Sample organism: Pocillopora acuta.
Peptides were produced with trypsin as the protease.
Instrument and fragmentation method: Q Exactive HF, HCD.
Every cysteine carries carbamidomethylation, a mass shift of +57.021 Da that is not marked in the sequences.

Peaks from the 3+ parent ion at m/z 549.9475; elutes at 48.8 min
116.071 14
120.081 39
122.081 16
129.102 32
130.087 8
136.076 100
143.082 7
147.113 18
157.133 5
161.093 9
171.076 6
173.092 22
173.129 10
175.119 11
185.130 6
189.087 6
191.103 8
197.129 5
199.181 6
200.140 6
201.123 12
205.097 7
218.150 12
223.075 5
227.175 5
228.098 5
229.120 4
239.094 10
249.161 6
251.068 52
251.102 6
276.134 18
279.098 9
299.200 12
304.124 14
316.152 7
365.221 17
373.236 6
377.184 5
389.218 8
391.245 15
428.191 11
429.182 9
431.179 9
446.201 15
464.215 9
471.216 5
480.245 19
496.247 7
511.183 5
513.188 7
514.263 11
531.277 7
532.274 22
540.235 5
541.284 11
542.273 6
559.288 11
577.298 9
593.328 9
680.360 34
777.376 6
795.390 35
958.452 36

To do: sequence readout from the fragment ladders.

Precursor: m/z 549.9475; charge: 3+; neutral mass: 1646.821 Da.

The y ions, taken from the C-terminus, build up from water plus a proton (19.018):
y1 147.113: +128.095 = K
y2 218.150: +71.037 = A
y3 365.221: +147.071 = F
y4 480.245: +115.024 = D
y5 593.328: +113.083 = L/I
y6 680.360: +87.032 = S
y7 795.390: +115.030 = D
y8 958.452: +163.062 = Y
Step from the last y ion to MH+: 689.38 = an unassigned stretch

From the N-terminus, the b series, with one proton (1.007) as its origin:
b2 189.087: +188.080 = a mass that would fit G + M, or S + T
b ion 464.215: +275.128 = a mass that would fit F + Q, or K + M(+15.99)
b ion 577.298: +113.083 = L/I

b 577.298 plus y 958.452 differs from the neutral mass plus two protons by 113.09 = L/I

Reading, N- to C-terminus: (188.080 Da)(275.128 Da)LLYDSLDFAK (unresolved stretches are given as masses). Any L could be I.

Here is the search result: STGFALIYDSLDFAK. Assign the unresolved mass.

Gap 188.080 -> ST (188.080)
Gap 275.128 -> GFA (275.127)
Calculated mass 1646.819 Da; observed 1646.821 Da.

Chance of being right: 0.99
Peak labels: 120.081 (imm F); 129.102 (y1-H2O); 130.087 (y1-NH3); 136.076 (imm Y); 147.113 (y1); 157.133 (internal AL-CO); 161.093 (a2); 171.076 (b2-H2O); 185.130 (internal AL); 189.087 (b2); 199.181 (internal LI-CO); 200.140 (y2-H2O); 201.123 (y2-NH3); 205.097 (internal GF); 218.150 (y2); 227.175 (internal LI); 228.098 (b3-H2O); 229.120 (internal LD); 251.102 (internal YD-CO); 276.134 (internal GFA); 279.098 (internal YD); 316.152 (internal DSL); 365.221 (y3); 377.184 (internal TGFA); 389.218 (internal GFAL); 431.179 (internal DSLD); 446.201 (b5-H2O); 464.215 (b5); 471.216 (y8-NH3^2+); 480.245 (y4); 559.288 (b6-H2O); 577.298 (b6); 593.328 (y5); 680.360 (y6); 777.376 (y7-H2O); 795.390 (y7); 958.452 (y8)